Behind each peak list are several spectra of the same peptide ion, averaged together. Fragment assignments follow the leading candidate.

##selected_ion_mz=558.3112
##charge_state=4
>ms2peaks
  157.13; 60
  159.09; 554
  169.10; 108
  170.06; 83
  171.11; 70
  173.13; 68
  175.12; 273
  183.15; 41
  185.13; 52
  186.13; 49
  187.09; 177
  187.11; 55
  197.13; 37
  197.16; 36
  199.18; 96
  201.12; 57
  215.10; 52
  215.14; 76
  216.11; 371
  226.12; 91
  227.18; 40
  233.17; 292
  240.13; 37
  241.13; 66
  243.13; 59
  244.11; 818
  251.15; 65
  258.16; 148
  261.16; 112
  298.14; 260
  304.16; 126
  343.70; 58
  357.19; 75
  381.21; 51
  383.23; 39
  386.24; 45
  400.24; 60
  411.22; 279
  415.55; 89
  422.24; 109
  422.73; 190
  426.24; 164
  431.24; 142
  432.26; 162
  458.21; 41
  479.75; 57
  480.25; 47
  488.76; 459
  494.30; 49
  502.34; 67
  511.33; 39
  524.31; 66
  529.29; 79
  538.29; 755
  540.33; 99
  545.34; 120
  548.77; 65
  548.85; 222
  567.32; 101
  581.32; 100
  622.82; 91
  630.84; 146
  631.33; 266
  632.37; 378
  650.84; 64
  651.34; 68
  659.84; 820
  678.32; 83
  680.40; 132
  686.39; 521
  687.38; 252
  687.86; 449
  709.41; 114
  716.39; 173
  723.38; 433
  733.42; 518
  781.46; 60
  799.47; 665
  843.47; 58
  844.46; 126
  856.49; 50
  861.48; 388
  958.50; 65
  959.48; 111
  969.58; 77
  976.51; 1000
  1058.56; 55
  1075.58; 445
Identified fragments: W immonium at 159.09 | internal-PA at 169.10 | internal-LG at 171.11 | internal-SL-CO at 173.13 | y1 at 175.12 | b3-H2O^2 at 186.13 | internal-VD-CO at 187.11 | internal-LL-CO at 199.18 | internal-SL at 201.12 | internal-VD at 215.10 | internal-EL-CO at 215.14 | internal-GW-CO at 216.11 | internal-LL at 227.18 | a2 at 233.17 | internal-EL at 243.13 | internal-GW at 244.11 | b2 at 261.16 | internal-PAE at 298.14 | y2 at 304.16 | b6^2 at 343.70 | internal-LGW at 357.19 | b7^2 at 400.24 | internal-PAEL at 411.22 | y7-H2O^2 at 422.24 | y7-NH3^2 at 422.73 | internal-KPAE at 426.24 | y7^2 at 431.24 | y3 at 432.26 | internal-GWVD at 458.21 | y8-H2O^2 at 479.75 | y8-NH3^2 at 480.25 | y8^2 at 488.76 | internal-PAELL at 524.31 | y9-H2O^2 at 529.29 | y9^2 at 538.29 | y4 at 545.34 | y10-NH3^2 at 622.82 | y10^2 at 631.33 | y5 at 632.37 | y11-H2O^2 at 650.84 | y11-H2O^2 iso1 at 651.34 | y11^2 at 659.84 | b6 at 686.39 | y12^2 at 716.39 | y6 at 733.42 | b7-H2O at 781.46 | b7 at 799.47 | y7-NH3 at 844.46 | y7 at 861.48 | y8-H2O at 958.50 | y8-NH3 at 959.48 | b9 at 969.58 | y8 at 976.51 | y9-NH3 at 1058.56 | y9 at 1075.58
Sequence: FIKPAELLGWVDQTSLKER [99%]
Modifications: none
Molecular formula: C103H164N26O29
Explained intensity: 77%
From protein: Ubiquinone biosynthesis O-methyltransferase (ubiG, P17993)
Taxon: Escherichia coli

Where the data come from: The sample was taken from Escherichia coli. The technique used to fragment the peptides was HCD.